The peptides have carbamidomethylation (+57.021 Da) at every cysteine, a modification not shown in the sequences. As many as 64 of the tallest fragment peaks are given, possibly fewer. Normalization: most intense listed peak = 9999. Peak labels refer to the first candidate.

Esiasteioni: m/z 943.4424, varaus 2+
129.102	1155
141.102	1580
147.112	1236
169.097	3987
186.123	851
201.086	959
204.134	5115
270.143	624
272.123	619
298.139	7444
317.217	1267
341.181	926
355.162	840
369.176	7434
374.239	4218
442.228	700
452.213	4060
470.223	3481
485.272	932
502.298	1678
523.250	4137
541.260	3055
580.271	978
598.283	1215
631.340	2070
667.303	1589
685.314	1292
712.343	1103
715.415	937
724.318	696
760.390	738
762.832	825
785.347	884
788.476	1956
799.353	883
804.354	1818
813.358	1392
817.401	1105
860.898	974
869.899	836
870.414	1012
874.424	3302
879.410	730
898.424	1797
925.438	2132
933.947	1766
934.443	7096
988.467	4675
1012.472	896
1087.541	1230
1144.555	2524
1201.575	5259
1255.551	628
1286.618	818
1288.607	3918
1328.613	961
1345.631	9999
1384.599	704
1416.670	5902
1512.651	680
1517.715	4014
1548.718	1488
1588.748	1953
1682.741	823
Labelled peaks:
* 147.112 = y1+ +K
* 204.134 = y2+ +G
* 317.217 = y3+ +L
* 374.239 = y4+ +G
* 502.298 = y5+ +Q
* 631.340 = y6+ +E
* 817.401 = y8+ +GE
* 874.424 = y9+ +G
* 988.467 = y10+ +N
* 1087.541 = y11+ +V
* 1144.555 = y12+ +G
* 1201.575 = y13+ +G
* 1288.607 = y14+ +S
* 1345.631 = y15+ +G
* 1416.670 = y16+ +A
* 1517.715 = y17+ +T
* 1588.748 = y18+ +A
* 169.097 = b2+ +PA
* 298.139 = b3+ +E
* 369.176 = b4+ +A
* 470.223 = b5+ +T
* 541.260 = b6+ +A
* 598.283 = b7+ +G
* 685.314 = b8+ +S
* 799.353 = b10+ +GG
* 898.424 = b11+ +V
* 1012.472 = b12+ +N
* 1255.551 = b15+ +GGE
* 1384.599 = b16+ +E
* 1512.651 = b17+ +Q
* 129.102 = y1-H2O+
* 186.123 = y2-H2O+
* 485.272 = y5-NH3+
* 1328.613 = y15-NH3+
* 452.213 = b5-H2O+
* 523.250 = b6-H2O+
* 580.271 = b7-H2O+
* 667.303 = b8-H2O+
* 724.318 = b9-H2O+
* 141.102 = a2+
* 270.143 = a3+
* 341.181 = a4+
* 442.228 = a5+
* 934.443 = parent-H2O++
* 201.086 = internal-AE
* 272.123 = internal-AEA
Proposed sequence: PAEATAGSGGVNGGEEQGLGK
Estimated probability: 99%
Explained intensity: 85%
Source protein: Heterogeneous nuclear ribonucleoprotein U-like protein 2 (HNRNPUL2, Q1KMD3)
Residues: 131-151
Taxon: Homo sapiens
Observed mass: 1884.870 Da
Order not fixed by the main ion series: P1-A2, G14-E15

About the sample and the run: The sample material stems from Homo sapiens. The sample: material: cell line; strain: 59M. Peptides were produced with trypsin as the protease. Precursor fragmentation: HCD.